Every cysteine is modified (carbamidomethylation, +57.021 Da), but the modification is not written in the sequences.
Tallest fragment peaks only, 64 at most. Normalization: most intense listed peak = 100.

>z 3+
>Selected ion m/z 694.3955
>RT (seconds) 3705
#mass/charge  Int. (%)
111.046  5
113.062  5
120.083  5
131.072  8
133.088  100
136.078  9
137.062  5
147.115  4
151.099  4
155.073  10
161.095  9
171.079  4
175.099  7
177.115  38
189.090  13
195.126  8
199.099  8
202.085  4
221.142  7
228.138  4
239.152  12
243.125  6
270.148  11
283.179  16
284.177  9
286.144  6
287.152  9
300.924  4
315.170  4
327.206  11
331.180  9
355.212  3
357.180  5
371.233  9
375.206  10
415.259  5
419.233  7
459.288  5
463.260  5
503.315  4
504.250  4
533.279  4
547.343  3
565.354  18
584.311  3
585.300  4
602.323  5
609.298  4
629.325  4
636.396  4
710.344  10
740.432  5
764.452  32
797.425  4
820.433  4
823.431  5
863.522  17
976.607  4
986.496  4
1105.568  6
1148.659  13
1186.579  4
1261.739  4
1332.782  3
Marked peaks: 147.115 is y1+ +K, 284.177 is y2+ +H, 355.212 is y3+ +A, 565.354 is y5+ +PL, 283.179 is y5++, 636.396 is y6+ +A, 764.452 is y8+ +AG, 863.522 is y9+ +V, 976.607 is y10+ +I, 1148.659 is y12+ +GD, 1261.739 is y13+ +I, 1332.782 is y14+ +A, 740.432 is y15++ +F, 189.090 is b2+ +TS, 602.323 is b6+, 820.433 is b8+ +FA, 1105.568 is b11+ +IGD, 171.079 is b2-H2O+, 270.148 is b3-H2O+, 357.180 is b4-H2O+, 584.311 is b6-H2O+, 585.300 is b6-NH3+, 161.095 is a2+, 228.138 is int VAG, 286.144 is int IGD, 315.170 is int SNI, 375.206 is int NIF, 120.083 is imm F
Best match: TSVSNIFAIGDIVAGAPLAHK [near certain, 99%]
Formula: C94H153N25O28
Matched intensity: 39%
Backbone bonds with an ion: 13 of 20
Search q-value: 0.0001
Precursor neutral mass: 2080.165 Da
Residues the ladder does not order: T1-S2, V3-I6, G10-D11, A14-G15, P17-L18
Apparently also in the isolation window: ESLEVAPAVAEYLTFDAEK [z=3] - 609.298 is y5+, 629.325 is b6+, 710.344 is y6+, 823.431 is y7+, 986.496 is y8+, 1186.579 is y10+

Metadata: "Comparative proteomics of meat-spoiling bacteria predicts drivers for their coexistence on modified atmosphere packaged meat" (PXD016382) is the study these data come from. Conditions of this sample: material: bacterial cells; medium: meat simulation medium; time: exponential growth phase. enzyme=trypsin. Acquired on Q Exactive HF-X with HCD.